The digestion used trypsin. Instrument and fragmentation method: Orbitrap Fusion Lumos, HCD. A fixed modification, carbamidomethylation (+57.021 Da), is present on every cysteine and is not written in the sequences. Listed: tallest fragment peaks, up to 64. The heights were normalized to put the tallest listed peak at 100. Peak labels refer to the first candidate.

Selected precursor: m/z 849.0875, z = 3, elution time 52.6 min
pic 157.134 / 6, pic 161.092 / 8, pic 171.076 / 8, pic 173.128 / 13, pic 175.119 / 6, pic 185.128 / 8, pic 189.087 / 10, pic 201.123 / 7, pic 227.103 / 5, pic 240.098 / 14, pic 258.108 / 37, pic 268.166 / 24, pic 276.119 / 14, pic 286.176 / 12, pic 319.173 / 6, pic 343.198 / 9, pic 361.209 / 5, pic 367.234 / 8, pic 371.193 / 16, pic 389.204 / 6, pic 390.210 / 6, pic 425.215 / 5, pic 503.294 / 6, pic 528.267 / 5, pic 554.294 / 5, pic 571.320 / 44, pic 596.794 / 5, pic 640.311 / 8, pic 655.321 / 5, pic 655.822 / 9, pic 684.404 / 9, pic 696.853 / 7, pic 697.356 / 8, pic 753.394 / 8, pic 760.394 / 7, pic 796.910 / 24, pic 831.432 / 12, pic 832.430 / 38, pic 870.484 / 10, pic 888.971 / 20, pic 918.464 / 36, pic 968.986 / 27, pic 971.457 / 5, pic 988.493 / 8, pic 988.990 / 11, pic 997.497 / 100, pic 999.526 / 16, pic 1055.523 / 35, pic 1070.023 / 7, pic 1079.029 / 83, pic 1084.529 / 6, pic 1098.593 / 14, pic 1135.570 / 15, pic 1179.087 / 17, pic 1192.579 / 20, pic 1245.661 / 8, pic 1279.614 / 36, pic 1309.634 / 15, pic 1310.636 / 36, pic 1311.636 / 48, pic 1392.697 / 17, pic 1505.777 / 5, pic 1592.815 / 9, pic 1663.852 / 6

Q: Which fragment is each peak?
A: 157.134 int(LA-CO); 161.092 a2; 171.076 b2-H2O; 173.128 int(SL-CO); 175.119 y1; 185.128 int(LA); 189.087 b2; 201.123 int(SL); 258.108 b3-H2O; 276.119 b3; 319.173 y3; 361.209 a4; 371.193 b4-H2O; 389.204 b4; 390.210 y4; 503.294 y5; 528.267 y10++; 596.794 y11++; 640.311 y12++; 696.853 y13++; 697.356 y13++ isotope; 753.394 y14++; 760.394 y7; 796.910 y15++; 831.432 y8; 832.430 y16++; 888.971 y17++; 918.464 y9; 968.986 y18++; 988.493 y19-H2O++; 988.990 y19-NH3++; 997.497 y19++; 1055.523 y10; 1079.029 y20++; 1135.570 y21++; 1179.087 y22++; 1192.579 y11; 1279.614 y12; 1392.697 y13; 1505.777 y14; 1592.815 y15; 1663.852 y16

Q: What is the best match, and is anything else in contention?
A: {"TSSLYGCLASLLSHHSAQELAGSR": 0.99}

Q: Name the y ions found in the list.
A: y1, y3, y4, y5, y7, y8, y9, y10, y11, y12, y13, y14, y15, y16, y17, y18, y19, y20, y21 and y22.